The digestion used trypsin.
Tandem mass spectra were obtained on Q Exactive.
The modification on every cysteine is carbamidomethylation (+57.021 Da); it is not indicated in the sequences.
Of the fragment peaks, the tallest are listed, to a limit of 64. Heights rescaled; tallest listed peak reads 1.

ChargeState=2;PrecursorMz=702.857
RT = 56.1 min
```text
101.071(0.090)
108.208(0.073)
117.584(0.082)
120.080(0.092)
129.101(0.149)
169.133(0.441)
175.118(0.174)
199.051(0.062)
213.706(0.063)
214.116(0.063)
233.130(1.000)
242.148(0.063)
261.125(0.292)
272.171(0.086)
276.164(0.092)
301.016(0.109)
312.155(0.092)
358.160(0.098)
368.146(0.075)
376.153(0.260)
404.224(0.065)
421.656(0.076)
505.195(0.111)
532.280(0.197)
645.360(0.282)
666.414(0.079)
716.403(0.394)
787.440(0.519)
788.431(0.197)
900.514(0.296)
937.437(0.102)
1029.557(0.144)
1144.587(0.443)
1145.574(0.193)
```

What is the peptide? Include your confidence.
1. M[Oxidation]IDELAALQQTR | 0.99

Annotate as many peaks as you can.
101.071 -> Q immonium, 175.118 -> y1, 233.130 -> a2, 242.148 -> int. LQ, 261.125 -> b2, 276.164 -> y2, 312.155 -> b3-CH4SO, 358.160 -> int. IDE, 376.153 -> b3, 404.224 -> y3, 505.195 -> b4, 532.280 -> y4, 645.360 -> y5, 716.403 -> y6, 787.440 -> y7, 900.514 -> y8, 1029.557 -> y9, 1144.587 -> y10

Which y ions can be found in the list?
y1, y2, y3, y4, y5, y6, y7, y8, y9 and y10.